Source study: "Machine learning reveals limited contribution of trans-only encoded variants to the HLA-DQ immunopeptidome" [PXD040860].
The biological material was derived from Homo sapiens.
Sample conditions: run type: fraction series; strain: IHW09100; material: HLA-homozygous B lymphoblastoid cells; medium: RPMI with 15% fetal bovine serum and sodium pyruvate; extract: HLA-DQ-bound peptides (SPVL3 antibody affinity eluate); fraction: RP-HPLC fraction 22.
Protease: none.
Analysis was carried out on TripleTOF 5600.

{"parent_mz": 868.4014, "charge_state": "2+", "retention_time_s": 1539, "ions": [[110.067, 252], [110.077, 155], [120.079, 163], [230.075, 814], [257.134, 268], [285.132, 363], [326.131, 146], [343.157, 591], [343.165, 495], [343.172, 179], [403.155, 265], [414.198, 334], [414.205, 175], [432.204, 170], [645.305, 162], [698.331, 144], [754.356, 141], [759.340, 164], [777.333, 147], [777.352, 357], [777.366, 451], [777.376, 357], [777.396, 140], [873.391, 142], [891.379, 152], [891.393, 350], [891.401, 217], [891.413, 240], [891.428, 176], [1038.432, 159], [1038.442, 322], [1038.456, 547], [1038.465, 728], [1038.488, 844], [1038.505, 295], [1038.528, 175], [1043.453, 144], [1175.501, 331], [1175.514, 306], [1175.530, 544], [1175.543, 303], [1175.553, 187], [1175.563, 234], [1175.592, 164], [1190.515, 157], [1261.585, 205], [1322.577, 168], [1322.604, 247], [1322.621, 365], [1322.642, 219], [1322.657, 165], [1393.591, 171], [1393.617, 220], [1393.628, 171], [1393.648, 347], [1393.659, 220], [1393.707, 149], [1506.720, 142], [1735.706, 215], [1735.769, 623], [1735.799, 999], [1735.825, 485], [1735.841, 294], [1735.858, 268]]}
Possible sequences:
- NDIAFHFNPRFEDGG, probability 99%
Modifications: none; Molecular formula: C78H106N22O24; Precursor error: +7.6 ppm; Intensity explained: 38%; Bonds covered: 7 of 14; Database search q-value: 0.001
Annotated peaks: 120.08 F immonium; 230.08 b2; 326.13 b3-NH3; 343.17 b3; 414.20 b4; 432.20 int FHF; 645.31 int PRFED; 698.33 b6; 759.34 y7-H2O; 777.35 y7; 873.39 y8-H2O; 891.39 y8; 1038.47 y9; 1038.49 b9-H2O; 1175.53 y10; 1322.60 y11; 1393.63 y12; 1506.72 y13; 1735.80 precursor